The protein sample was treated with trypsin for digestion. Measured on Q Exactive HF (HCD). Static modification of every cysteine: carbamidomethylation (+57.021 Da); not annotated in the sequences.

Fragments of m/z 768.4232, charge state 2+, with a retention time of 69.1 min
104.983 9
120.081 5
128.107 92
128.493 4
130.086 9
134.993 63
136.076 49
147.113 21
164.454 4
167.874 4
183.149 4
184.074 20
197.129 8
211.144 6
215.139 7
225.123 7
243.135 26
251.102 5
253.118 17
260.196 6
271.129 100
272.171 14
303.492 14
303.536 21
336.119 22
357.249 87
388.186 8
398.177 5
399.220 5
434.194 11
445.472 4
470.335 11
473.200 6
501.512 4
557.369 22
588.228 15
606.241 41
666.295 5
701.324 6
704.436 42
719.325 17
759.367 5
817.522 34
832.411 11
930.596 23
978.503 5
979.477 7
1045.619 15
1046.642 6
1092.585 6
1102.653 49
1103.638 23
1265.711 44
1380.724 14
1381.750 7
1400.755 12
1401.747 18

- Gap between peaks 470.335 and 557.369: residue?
  The gap is 87.034, which matches serine (S), residue mass 87.032.

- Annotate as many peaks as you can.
  b2 (271.129), a1 (128.107), y3 (357.249), y10 (1102.653), immonium Y (136.076), y11 (1265.711), y6 (704.436), b5 (606.241), y7 (817.522), a2 (243.135), y8 (930.596), internal DYG (336.119), y5 (557.369), y1 (147.113), b2-18 (253.118), b6 (719.325), b5-18 (588.228), y9 (1045.619), y12 (1380.724), y4 (470.335), b3 (434.194), b7 (832.411), y1-17 (130.086), b8 (979.477), y2 (260.196), internal LP (211.144), b6-18 (701.324), b4-18 (473.200), immonium F (120.081), internal LP-28 (183.149)

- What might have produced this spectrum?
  {"[+42.0106]-LDYGDLLFSLPLK": "fairly confident, 85%"}

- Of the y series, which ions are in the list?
  y1, y2, y3, y4, y5, y6, y7, y8, y9, y10, y11 and y12.